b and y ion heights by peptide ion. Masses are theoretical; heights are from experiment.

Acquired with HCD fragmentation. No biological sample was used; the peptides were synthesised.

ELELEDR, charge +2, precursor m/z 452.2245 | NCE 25
175.119 16 y1
243.134 23 b2
266.640 4 y4++
290.146 52 y2
331.161 3 y5++
372.177 5 b3
387.703 3 y6++
419.188 100 y3
485.261 1 b4
532.273 93 y4
661.315 87 y5
774.399 4 y6

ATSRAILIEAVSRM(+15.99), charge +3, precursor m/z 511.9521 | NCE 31
166.053 7 y1
173.092 3 b2
205.097 1 y3++
244.135 2 b5++
254.631 8 y4++
290.150 1 y5++
300.677 4 b6++
322.154 5 y2
357.219 11 b7++
409.186 44 y3
411.213 1 y7++
413.761 5 b8++
416.225 2 b4
478.282 6 b9++
487.262 4 b5
508.255 39 y4
513.801 2 b10++
579.292 57 y5
600.346 29 b6
681.382 5 y12++
684.902 5 b13++
708.334 59 y6
713.430 100 b7
731.906 1 y13++
821.419 8 y7
826.515 31 b8
934.503 1 y8
955.557 12 b9
1026.594 8 b10

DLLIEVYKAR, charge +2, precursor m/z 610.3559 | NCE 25
175.119 6 y1
229.118 76 b2
246.156 9 y2
318.695 1 y5++
342.202 100 b3
374.251 10 y3
383.216 7 y6++
439.758 45 y7++
455.286 19 b4
496.300 83 y8++
537.314 31 y4
552.842 21 y9++
584.329 13 b5
636.383 36 y5
683.397 6 b6
765.425 86 y6
846.461 1 b7
878.509 55 y7
974.556 1 b8
991.594 17 y8
1045.593 2 b9

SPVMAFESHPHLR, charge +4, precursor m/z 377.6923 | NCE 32
175.119 15 y1
185.092 12 b2
213.135 2 y3++
249.473 1 y6+++
261.661 8 y4++
284.160 31 b3
288.203 9 y2
330.190 7 y5++
373.706 6 y6++
415.201 8 b4
425.262 11 y3
438.228 6 y7++
486.238 6 b5
511.762 5 y8++
522.315 100 y4
542.250 1 b10++
547.281 2 y9++
612.801 1 y10++
659.374 4 y5
746.406 7 y6
875.448 4 y7
1022.517 1 y8

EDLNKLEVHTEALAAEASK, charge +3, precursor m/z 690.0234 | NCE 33
147.113 44 y1
234.145 70 y2
245.077 62 b2
305.182 53 y3
358.161 15 b3
434.225 19 y4
472.204 10 b4
505.262 30 y5
539.780 16 b9++
564.288 37 y11++
576.299 47 y6
590.304 11 b10++
600.299 6 b5
613.822 17 y12++
654.825 19 b11++
678.344 62 y13++
689.383 36 y7
690.344 100 b12++
713.383 15 b6
734.886 30 y14++
746.886 15 b13++
760.420 51 y8
782.404 15 b14++
798.933 23 y15++
817.923 8 b15++
842.425 21 b7
855.955 17 y16++
882.444 7 b16++
889.463 44 y9
912.497 5 y17++
941.494 21 b8
990.510 68 y10
1078.553 4 b9
1127.569 14 y11
1226.638 4 y12
1355.680 4 y13
1468.764 2 y14

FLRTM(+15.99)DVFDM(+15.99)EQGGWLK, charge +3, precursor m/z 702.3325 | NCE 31
147.113 100 y1
260.197 37 y2
261.160 34 b2
390.689 29 b6++
417.261 10 b3
503.298 10 y4
518.309 28 b4
540.245 8 y9++
560.319 57 y5
665.344 26 b5
688.378 38 y6
780.371 94 b6
817.420 36 y7
879.439 50 b7
964.456 13 y8
1026.508 18 b8
1079.483 23 y9
1141.535 19 b9
1226.551 9 y10

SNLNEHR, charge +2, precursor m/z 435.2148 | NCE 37
175.119 85 y1
202.082 100 b2
278.135 6 y4++
312.178 100 y2
315.166 2 b3
334.677 4 y5++
441.220 33 y3
555.263 97 y4
668.347 64 y5
782.390 4 y6